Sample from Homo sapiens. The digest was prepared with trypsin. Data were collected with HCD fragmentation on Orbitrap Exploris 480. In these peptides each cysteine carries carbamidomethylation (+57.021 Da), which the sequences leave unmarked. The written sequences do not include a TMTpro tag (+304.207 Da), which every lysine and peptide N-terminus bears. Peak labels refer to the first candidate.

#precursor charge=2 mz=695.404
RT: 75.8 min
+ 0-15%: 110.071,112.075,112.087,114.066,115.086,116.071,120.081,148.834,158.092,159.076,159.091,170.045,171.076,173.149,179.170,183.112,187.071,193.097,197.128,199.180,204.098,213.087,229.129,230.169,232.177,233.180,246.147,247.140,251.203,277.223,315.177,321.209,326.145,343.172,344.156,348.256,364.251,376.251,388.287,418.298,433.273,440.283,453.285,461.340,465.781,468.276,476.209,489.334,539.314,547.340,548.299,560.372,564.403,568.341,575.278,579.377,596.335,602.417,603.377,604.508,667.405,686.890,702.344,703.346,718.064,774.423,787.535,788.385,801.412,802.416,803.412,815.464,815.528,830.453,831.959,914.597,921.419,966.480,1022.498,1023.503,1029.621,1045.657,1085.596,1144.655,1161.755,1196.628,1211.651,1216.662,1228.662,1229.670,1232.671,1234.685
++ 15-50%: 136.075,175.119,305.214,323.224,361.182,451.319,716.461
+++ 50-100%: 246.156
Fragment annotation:
* 175.12 = y1+ +R
* 246.16 = y2+ +A
* 361.18 = y3+ +N[Deamidated]
* 476.21 = y4+ +D
* 575.28 = y5+ +V
* 788.39 = y7+ +NV
* 376.25 = b1+ +A
* 489.33 = b2+ +L
* 602.42 = b3+ +L
* 716.46 = b4+ +N
* 815.53 = b5+ +V
* 914.60 = b6+ +V
* 1029.62 = b7+ +D
* 1144.66 = b8+ +N[Deamidated]
* 158.09 = y1-NH3+
* 229.13 = y2-NH3+
* 343.17 = y3-H2O+
* 344.16 = y3-NH3+
* 348.26 = a1+
* 461.34 = a2+
* 787.54 = a5+
* 686.89 = prec-NH3++
* 159.08 = int(N[Deamidated]A-CO)
* 187.07 = int(N[Deamidated]A)
* 440.28 = int(LLNV)
* 112.09 = immonium R-NH3
* 305.21 = whole tag
First choice: ALLNVVDN[Deamidated]AR, 99%
PTMs: deamidation on N8
Formula: C54[13C]7H105N15[15N]2O19
Calculated monoisotopic mass: 1388.7948 Da
Bond coverage: 9 of 9
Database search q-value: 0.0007
Source protein: 5'-3' exonuclease PLD3 (PLD3, Q8IV08)
Location: 310-319
Species: Homo sapiens
Observed mass: 1388.793 Da